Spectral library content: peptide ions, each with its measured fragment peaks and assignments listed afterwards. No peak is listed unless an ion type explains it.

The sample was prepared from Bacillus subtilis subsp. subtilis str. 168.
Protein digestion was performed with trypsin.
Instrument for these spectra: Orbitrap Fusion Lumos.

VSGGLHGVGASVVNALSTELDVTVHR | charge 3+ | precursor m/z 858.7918
175.119 17 y1
511.274 18 b12++
512.294 22 y4
611.363 16 y5
617.830 27 b14++
644.840 17 b15-NH3++
653.349 93 b15++
707.384 17 b8
709.890 18 b16++
726.389 36 y6
839.473 42 y7
853.120 16 precursor-NH3+++
968.515 31 y8
969.516 35 y8 13C
1003.533 17 b12-H2O
1004.532 19 b12-H2O 13C
1012.543 24 y20++
1021.542 53 b12
1069.563 53 y9
1120.611 21 b13
1156.594 100 y10
1269.678 44 y11
1305.693 26 b15
How sure: 0.99